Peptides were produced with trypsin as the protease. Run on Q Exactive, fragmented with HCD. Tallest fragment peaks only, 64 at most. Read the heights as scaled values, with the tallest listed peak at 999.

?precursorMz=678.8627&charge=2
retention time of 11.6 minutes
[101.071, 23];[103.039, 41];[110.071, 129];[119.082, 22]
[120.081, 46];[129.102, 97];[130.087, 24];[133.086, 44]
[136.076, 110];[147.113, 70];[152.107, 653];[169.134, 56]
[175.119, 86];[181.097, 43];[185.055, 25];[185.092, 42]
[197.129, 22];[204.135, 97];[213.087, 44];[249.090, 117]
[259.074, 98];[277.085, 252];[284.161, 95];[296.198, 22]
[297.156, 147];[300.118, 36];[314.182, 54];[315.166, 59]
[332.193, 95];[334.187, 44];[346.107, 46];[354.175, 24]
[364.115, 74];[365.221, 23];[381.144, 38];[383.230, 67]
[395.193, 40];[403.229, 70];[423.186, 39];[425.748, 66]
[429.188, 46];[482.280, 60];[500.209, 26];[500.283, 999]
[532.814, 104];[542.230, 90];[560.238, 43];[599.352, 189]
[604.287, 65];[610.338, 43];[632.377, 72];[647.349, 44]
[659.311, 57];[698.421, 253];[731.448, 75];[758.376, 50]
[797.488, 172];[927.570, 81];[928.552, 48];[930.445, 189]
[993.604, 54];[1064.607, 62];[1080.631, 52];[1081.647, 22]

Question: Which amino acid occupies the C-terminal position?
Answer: K, that is, lysine.

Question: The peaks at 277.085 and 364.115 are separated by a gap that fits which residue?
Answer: With a residue mass of 87.032, serine (S) matches the gap of 87.030.

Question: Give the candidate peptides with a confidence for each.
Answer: M[Oxidation]ESK[Crotonyl]VVVPAQGK
Estimated probability: 99%

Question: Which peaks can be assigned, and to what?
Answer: 147.113 -> y1, 204.135 -> y2, 332.193 -> y3, 403.229 -> y4, 500.283 -> y5, 599.352 -> y6, 698.421 -> y7, 797.488 -> y8, 993.604 -> y9, 277.085 -> b2, 364.115 -> b3, 560.238 -> b4, 659.311 -> b5, 758.376 -> b6, 129.102 -> y1-18, 130.087 -> y1-17, 314.182 -> y3-18, 315.166 -> y3-17, 213.087 -> b2-64, 259.074 -> b2-18, 300.118 -> b3-64, 346.107 -> b3-18, 542.230 -> b4-18, 249.090 -> a2, 169.134 -> VP-28 internal, 197.129 -> VP internal, 284.161 -> SK[Crotonyl] internal, 296.198 -> K[Crotonyl]V internal, 297.156 -> PAQ internal, 354.175 -> PAQG internal, 365.221 -> SK[Crotonyl]V-18 internal, 383.230 -> SK[Crotonyl]V internal, 101.071 -> imm. Q